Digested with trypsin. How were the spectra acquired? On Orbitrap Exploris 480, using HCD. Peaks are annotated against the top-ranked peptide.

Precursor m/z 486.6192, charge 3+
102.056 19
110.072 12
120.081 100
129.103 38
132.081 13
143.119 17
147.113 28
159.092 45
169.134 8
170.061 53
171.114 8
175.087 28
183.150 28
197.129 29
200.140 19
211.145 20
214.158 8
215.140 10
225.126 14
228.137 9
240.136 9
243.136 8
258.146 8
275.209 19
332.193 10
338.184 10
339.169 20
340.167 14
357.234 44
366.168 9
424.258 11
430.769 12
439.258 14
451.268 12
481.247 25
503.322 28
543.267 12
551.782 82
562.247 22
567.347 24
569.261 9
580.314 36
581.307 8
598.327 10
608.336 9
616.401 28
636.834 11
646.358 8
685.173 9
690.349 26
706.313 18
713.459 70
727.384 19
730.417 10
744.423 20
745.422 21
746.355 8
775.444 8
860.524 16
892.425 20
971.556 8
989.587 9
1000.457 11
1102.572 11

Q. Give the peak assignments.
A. 147.113 (y1 +K) | 275.209 (y2 +K) | 503.322 (y4 +VE) | 616.401 (y5 +L) | 713.459 (y6 +P) | 357.234 (y6^2+) | 860.524 (y7 +F) | 430.769 (y7^2+) | 598.327 (b5) | 129.103 (y1-H2O) | 971.556 (y8-H2O) | 225.126 (b2-NH3) | 338.184 (b3-H2O) | 339.169 (b3-NH3) | 451.268 (b4-H2O) | 580.314 (b5-H2O) | 727.384 (b6-H2O) | 214.158 (a2) | 439.258 (internal-PLVE) | 102.056 (imm. E) | 120.081 (imm. F)

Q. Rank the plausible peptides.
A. QLNIEFPLVEKK (secure, 99%)